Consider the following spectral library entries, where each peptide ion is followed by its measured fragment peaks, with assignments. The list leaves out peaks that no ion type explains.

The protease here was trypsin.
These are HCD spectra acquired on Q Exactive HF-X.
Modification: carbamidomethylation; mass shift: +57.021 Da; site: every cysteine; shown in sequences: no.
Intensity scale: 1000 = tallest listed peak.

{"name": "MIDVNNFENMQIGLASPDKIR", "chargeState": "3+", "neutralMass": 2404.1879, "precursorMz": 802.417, "msms": [[101.073,26,"imm. Q"],[104.055,255,"imm. M"],[120.083,45,"imm. F"],[175.123,95,"y_1"],[187.111,160,"internal DV-CO"],[215.106,73,"internal DV"],[217.140,1000,"a_2"],[229.096,54,"internal NN"],[229.122,43,"internal ID"],[245.135,248,"b_2"],[260.112,27,"internal MQ"],[288.208,27,"y_2"],[329.150,34,"internal DVN"],[360.164,475,"b_3"],[376.166,31,"internal NNF"],[416.306,87,"y_3"],[431.239,85,"a_4"],[459.234,46,"b_4"],[478.787,45,"y_9^2"],[535.330,30,"y_10^2"],[628.387,145,"y_5"],[664.882,29,"y_12^2"],[715.421,175,"y_6"],[721.904,78,"y_13^2"],[859.959,119,"y_15^2"],[899.547,64,"y_8"],[908.469,32,"y_16-NH3^2"],[916.980,137,"y_16^2"],[956.566,414,"y_9"],[965.495,68,"y_17-NH3^2"],[974.006,312,"y_17^2"],[1023.539,110,"y_18^2"],[1069.654,153,"y_10"],[1072.542,91,"y_19-NH3^2"],[1081.055,342,"y_19^2"],[1137.607,30,"y_20^2"],[1197.711,80,"y_11"],[1328.763,33,"y_12"],[1442.802,42,"y_13"],[1571.847,26,"y_14"]]}
Confidence: high

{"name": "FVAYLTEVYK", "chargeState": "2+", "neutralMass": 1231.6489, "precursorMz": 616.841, "msms": [[102.057,66,"imm. E"],[120.083,813,"imm. F"],[129.104,97,"y_1-H2O"],[130.088,79,"y_1-NH3"],[136.077,103,"imm. Y"],[147.115,165,"y_1"],[187.147,178,"internal LT-CO"],[207.116,73,"internal AY-CO"],[215.143,41,"internal LT"],[219.152,1000,"a_2"],[235.111,82,"internal AY"],[247.148,417,"b_2"],[277.158,43,"internal YL"],[310.180,95,"y_2"],[318.186,132,"b_3"],[330.170,46,"internal TEV"],[348.196,90,"internal AYL"],[409.250,78,"y_3"],[538.297,43,"y_4"],[639.344,118,"y_5"],[752.422,244,"y_6"],[915.494,174,"y_7"],[986.533,557,"y_8"],[1085.599,38,"y_9"]]}
Confidence: high

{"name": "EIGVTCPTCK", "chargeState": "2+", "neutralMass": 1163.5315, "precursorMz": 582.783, "msms": [[129.104,470,"y_1-H2O"],[147.115,96,"y_1"],[215.142,1000,"a_2"],[225.127,197,"b_2-H2O"],[243.137,148,"b_2"],[282.150,102,"b_3-H2O"],[300.160,130,"b_3"],[307.148,120,"y_2"],[482.270,94,"b_5-H2O"],[487.241,94,"y_4-H2O"],[505.251,682,"y_4"],[665.284,294,"y_5"],[766.333,821,"y_6"],[922.425,675,"y_8"]]}
Confidence: high

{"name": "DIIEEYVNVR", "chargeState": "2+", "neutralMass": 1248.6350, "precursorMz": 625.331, "msms": [[136.078,157,"imm. Y"],[175.121,237,"y_1"],[201.126,1000,"a_2"],[215.142,190,"internal IE-CO"],[229.121,660,"b_2"],[243.137,255,"internal IE"],[274.191,51,"y_2"],[342.208,125,"b_3"],[371.207,40,"y_3-NH3"],[372.182,70,"internal IEE"],[388.235,141,"y_3"],[471.249,40,"b_4"],[487.305,181,"y_4"],[650.371,364,"y_5"],[779.414,588,"y_6"],[890.448,71,"y_7-H2O"],[908.459,842,"y_7"],[1021.545,403,"y_8"]]}
Confidence: high

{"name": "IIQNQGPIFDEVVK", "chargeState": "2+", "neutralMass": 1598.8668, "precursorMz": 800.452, "msms": [[101.073,470,"imm. Q"],[120.083,156,"imm. F"],[129.104,226,"y_1-H2O"],[130.088,146,"y_1-NH3"],[147.115,400,"y_1"],[186.090,90,"internal QG"],[199.183,811,"a_2"],[227.179,403,"b_2"],[242.153,193,"internal IQ"],[243.111,331,"internal QN"],[246.185,250,"y_2"],[345.254,95,"y_3"],[355.239,365,"b_3"],[356.198,99,"internal IQN"],[371.172,163,"internal QNQ"],[469.286,167,"b_4"],[474.300,174,"y_4"],[580.320,146,"b_5-NH3"],[589.328,203,"y_5"],[597.346,134,"b_5"],[678.361,426,"y_12-H2O^2"],[736.398,451,"y_6"],[946.537,500,"y_8"],[1003.560,1000,"y_9"],[1114.589,184,"y_10-NH3"],[1131.618,149,"y_10"],[1245.665,475,"y_11"],[1356.696,205,"y_12-NH3"],[1373.722,128,"y_12"]]}
Confidence: high